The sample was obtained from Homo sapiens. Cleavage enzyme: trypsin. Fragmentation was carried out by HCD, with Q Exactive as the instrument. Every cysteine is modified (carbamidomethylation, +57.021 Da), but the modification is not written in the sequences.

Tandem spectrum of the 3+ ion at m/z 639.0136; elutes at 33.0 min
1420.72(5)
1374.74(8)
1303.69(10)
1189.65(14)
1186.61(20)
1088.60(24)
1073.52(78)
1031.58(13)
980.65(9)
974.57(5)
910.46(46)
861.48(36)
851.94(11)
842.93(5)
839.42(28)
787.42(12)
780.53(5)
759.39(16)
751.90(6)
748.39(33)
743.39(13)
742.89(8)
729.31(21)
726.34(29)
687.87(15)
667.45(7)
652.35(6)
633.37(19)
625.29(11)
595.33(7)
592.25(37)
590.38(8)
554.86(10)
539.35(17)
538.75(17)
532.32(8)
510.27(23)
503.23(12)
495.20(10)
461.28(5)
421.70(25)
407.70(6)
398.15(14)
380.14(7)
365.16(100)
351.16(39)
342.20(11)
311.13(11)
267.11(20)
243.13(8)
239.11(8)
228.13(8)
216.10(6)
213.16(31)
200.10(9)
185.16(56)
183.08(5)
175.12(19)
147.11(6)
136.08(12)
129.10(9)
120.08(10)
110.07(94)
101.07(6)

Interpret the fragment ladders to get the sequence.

Precursor m/z 639.0136, charge 3+, neutral mass 1914.019 Da.

Reading from the C-terminal end, the y series starts at water plus a proton (19.018):
y1 175.12: +156.10 = R
y ion 461.28: +286.16 = an unresolved gap
y ion 532.32: +71.04 = A
y ion 633.37: +101.05 = T
y ion 748.39: +115.02 = D
y ion 861.48: +113.09 = L/I
y ion 974.57: +113.09 = L/I
y ion 1031.58: +57.01 = G
y ion 1088.60: +57.02 = G
y ion 1189.65: +101.05 = T
y ion 1303.69: +114.04 = N
y ion 1374.74: +71.05 = A
Taking the last y ion from MH+ leaves 540.29 = an unresolved gap

Take a proton (1.007) as the start and read the b series from the N-terminus:
b2 213.16: +212.15 = a gap that fits L/I + V (order open)
b3 342.20: +129.04 = E

Between the cleavages of b 342.20 and y 1374.74, by the precursor mass: 199.09 = a gap that fits A + Q (order open)

That gives {212.15}E{199.09}ANTGGLLDTA{286.16}R; these steps do not settle the rest. Any L could be I.

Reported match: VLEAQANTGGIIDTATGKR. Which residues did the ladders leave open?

- VL: calculated 212.152, observed 212.15
- AQ: calculated 199.096, observed 199.09
- TGK: calculated 286.164, observed 286.16
Whole peptide: calculated 1914.017 Da, measured 1914.019.

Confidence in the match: almost certain
Peaks accounted for:
a2 185.16
y8 861.48
y7 748.39
b2 213.16
y11 1088.60
y1 175.12
y6 633.37
y14++ 687.87
y12 1189.65
y10 1031.58
y15-NH3++ 743.39
y16++ 787.42
b3 342.20
y17++ 851.94
y13 1303.69
y15-H2O++ 742.89
int(GGI) 228.13
y14 1374.74
y5 532.32
y12++ 595.33
y13++ 652.35
Q immonium 101.07
y15++ 751.90
int(TGG) 216.10
y4 461.28
y9 974.57
y17-H2O++ 842.93
Apparently also in the isolation window: HEMPPHIYAITDTAYR/3 at m/z 638.98, with b2 267.11, b3 398.15, b4 495.20, y4 510.27, b5 592.25, y5 625.29, y6 726.34, b6 729.31, y7 839.42, y8 910.46, y9 1073.52, y10 1186.61, y12 1420.72